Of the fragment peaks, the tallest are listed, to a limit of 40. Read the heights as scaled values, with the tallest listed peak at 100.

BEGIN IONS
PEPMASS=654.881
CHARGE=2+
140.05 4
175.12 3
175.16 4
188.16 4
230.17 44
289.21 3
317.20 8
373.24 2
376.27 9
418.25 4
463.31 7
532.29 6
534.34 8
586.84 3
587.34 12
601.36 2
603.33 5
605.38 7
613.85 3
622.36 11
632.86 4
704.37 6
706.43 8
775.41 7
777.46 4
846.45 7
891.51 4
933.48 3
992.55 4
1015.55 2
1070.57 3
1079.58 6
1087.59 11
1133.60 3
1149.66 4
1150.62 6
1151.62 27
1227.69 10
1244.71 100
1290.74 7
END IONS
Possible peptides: {"(tmt)-STNATAASK(tmt)": 0.99}
Formula: C49[13C]8H99N13[15N]2O19
Calculated monoisotopic mass: 1307.7451 Da
Bonds covered: 8 of 8
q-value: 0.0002
Protein match: Laminin subunit gamma-1 (NEMVEDRAFT_v1g119462, A7SIF3)
Organism: Nematostella vectensis
Measured neutral mass: 1307.747 Da
Peak assignments: intact tag 230.17 | a1 289.21 | b1 317.20 | y1 376.27 | b2 418.25 | y2 463.31 | b3 532.29 | y3 534.34 | b4 603.33 | y4 605.38 | b5 704.37 | y5 706.43 | b6 775.41 | y6 777.46 | b7 846.45 | y7 891.51 | b8 933.48 | y8 992.55

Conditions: The sample was obtained from Nematostella vectensis. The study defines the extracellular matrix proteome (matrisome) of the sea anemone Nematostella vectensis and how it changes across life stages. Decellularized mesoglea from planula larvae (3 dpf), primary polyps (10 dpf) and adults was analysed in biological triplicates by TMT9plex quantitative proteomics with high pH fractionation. Digestion was done with trypsin. Analysis was carried out on Q Exactive.